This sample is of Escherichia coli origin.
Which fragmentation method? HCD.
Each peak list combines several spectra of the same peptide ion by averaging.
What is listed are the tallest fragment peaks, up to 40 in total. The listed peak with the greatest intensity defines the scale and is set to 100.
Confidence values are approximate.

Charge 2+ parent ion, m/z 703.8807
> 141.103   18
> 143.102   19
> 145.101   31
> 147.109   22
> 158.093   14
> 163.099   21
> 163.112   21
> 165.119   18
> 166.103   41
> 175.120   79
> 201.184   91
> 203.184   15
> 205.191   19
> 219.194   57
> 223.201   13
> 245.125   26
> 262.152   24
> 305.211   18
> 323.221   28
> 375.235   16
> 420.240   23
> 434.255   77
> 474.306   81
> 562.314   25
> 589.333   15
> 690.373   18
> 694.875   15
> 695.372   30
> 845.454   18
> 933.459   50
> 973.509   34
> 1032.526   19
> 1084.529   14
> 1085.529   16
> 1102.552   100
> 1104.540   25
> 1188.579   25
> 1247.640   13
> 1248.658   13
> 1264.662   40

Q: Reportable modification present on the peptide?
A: Modified: yes (an iTRAQ 8-plex tag on the N-terminus).

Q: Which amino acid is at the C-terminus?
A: Arginine [R].

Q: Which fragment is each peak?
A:
  175.120 y(1) +R
  262.152 y(2) +S
  375.235 y(3) +I
  474.306 y(4) +V
  589.333 y(5) +D
  845.454 y(7) +QQ
  973.509 y(8) +Q
  434.255 b(1) +[iTRAQ8plex]-E
  562.314 b(2) +Q
  690.373 b(3) +Q
  933.459 b(5) +QD
  1032.526 b(6) +V
  158.093 y(1)-NH3
  245.125 y(2)-NH3
  694.875 p-H2O++
  695.372 p-NH3++
  305.211 intact tag

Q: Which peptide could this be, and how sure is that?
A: [iTRAQ8plex]-EQQQDVISR
Certainty: high

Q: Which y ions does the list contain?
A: y1, y2, y3, y4, y5, y7 and y8.

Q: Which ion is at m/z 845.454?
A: The identity of the m/z 845.454 peak is y(7): the last 7 residues (QQDVISR), charge 1+.